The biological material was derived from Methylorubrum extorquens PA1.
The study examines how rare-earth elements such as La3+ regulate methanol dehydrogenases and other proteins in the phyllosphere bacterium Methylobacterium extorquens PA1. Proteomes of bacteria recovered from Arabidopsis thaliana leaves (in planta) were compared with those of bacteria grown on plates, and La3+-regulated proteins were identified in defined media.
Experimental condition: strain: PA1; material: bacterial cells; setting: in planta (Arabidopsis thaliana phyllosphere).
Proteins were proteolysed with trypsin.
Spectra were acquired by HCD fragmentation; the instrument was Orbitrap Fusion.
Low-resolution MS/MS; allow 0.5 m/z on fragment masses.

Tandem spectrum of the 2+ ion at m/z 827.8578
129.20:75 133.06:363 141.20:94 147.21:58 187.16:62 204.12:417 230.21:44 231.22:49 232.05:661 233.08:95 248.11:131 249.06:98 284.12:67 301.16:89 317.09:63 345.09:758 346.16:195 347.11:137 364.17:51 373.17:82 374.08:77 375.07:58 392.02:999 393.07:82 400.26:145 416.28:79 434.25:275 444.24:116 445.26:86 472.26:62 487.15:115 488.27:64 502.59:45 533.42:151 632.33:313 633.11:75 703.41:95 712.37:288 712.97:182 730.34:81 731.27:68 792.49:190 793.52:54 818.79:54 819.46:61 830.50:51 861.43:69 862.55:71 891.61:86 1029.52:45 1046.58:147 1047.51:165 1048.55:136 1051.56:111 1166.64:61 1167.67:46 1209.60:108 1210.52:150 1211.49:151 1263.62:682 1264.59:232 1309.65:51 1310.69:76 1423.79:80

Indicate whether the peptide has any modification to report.
Yes. Mods: carbamidomethylation on C1, carbamidomethylation on C3, carbamidomethylation on C6 and carbamidomethylation on C8.

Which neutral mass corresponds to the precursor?
Computed: 1653.701 Da. Method: (m/z − 1.00728) × 2.

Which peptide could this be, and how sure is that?
C(cam)AC(cam)PDC(cam)VC(cam)VVSVTK
ID confidence: firm, 99%

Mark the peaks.
129.20 y1-H2O, 133.06 a1, 147.21 y1, 204.12 a2, 230.21 y2-H2O, 231.22 y2-NH3, 232.05 b2, 248.11 y2, 364.17 a3, 392.02 b3, 393.07 b3 M+1, 416.28 y4-H2O, 434.25 y4, 533.42 y5, 632.33 y6, 703.41 y12-H2O²⁺, 712.37 y12²⁺, 792.49 y7, 793.52 y7 M+1, 818.79 precursor-H2O²⁺, 891.61 y8, 1051.56 y9, 1166.64 y10, 1167.67 y10 M+1, 1263.62 y11, 1264.59 y11 M+1, 1423.79 y12